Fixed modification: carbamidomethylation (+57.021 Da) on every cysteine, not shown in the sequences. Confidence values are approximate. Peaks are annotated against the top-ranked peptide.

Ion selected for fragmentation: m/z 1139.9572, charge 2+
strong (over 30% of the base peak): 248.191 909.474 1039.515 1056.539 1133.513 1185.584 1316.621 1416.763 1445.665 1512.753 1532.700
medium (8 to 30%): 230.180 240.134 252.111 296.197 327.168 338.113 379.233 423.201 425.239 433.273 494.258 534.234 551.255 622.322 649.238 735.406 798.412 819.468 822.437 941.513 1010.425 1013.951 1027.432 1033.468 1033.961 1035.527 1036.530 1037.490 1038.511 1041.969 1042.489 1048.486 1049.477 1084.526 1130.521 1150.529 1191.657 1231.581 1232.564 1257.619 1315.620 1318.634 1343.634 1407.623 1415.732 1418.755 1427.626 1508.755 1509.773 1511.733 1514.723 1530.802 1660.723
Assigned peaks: 230.180 = y2-H2O+, 240.134 = b3-H3PO4+, 248.191 = y2+, 338.113 = b3+, 379.233 = y3+, 494.258 = y4+, 622.322 = y5+, 649.238 = b6-H3PO4+, 735.406 = y6+, 822.437 = y7+, 909.474 = y8+, 1039.515 = y9-NH3+, 1056.539 = y9+, 1185.584 = y10+, 1316.621 = y11+, 1445.665 = y12+, 1532.700 = y13+
Top hit: S[Phospho]VAS[Phospho]NQSEMEFSSLQDMPK[Label:2H(4)] (98%)
Formula: C87H137[2H]4N23O40P2S2
Calculated monoisotopic mass: 2277.8874 Da
Backbone bonds with an ion: 13 of 18
From protein: Cell cycle and apoptosis regulator protein 2 (CCAR2, Q8N163)
Protein positions: 675-693
Protein's organism: Homo sapiens
Order taken from the database: S1-A3, S4-Q6, P18-K19

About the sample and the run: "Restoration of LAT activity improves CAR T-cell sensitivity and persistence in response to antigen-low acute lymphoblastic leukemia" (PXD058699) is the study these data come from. This sample is of Homo sapiens origin. Experimental condition: strain: Jurkat (CD22BBz CAR clone) co-incubated with NALM6; material: cells; time: 15 min co-incubation; extract: phosphopeptides (TiO2 and Fe-NTA enrichment); fraction: high pH fraction 11. The proteins were cleaved with trypsin. The spectra come from Q Exactive HF-X, and fragmentation was by HCD.